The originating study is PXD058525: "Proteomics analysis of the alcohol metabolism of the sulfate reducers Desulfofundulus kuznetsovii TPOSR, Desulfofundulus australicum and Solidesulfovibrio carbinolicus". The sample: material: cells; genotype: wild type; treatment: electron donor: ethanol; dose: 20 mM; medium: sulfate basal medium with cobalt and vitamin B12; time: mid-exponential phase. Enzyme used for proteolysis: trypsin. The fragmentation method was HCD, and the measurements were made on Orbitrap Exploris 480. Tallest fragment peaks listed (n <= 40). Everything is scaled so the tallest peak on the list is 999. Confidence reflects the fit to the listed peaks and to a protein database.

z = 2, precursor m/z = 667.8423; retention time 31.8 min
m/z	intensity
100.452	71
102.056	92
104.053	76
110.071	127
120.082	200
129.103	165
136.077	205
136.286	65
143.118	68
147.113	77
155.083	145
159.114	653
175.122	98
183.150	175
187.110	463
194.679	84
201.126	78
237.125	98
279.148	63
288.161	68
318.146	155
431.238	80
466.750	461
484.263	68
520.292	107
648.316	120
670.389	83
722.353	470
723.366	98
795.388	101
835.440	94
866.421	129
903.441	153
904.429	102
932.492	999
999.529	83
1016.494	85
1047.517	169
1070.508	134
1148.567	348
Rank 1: SVTDPISDMLTR
Reliability: 99%
Could also be: none
Modified residues: none
Molecular formula: C55H95N15O21S
Monoisotopic mass: 1333.6548 Da
Error: +11.4 ppm
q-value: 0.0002
Protein match: Small ribosomal subunit protein uS8 (rpsH, A0A4P6I3H3)
Order taken from the database: S1-V2, S7-D8, M9-T11
Peak annotations:
100.452	71	none
102.056	92	none
104.053	76	imm M
110.071	127	none
120.082	200	none
129.103	165	none
136.077	205	none
136.286	65	none
143.118	68	none
147.113	77	none
155.083	145	none
159.114	653	a2
175.122	98	y1
183.150	175	none
187.110	463	b2
194.679	84	none
201.126	78	int. VT
237.125	98	none
279.148	63	none
288.161	68	b3
318.146	155	none
431.238	80	none
466.750	461	y8++
484.263	68	none
520.292	107	y4
648.316	120	none
670.389	83	none
722.353	470	y6
723.366	98	none
795.388	101	none
835.440	94	y7
866.421	129	none
903.441	153	none
904.429	102	none
932.492	999	y8
999.529	83	none
1016.494	85	none
1047.517	169	y9
1070.508	134	none
1148.567	348	y10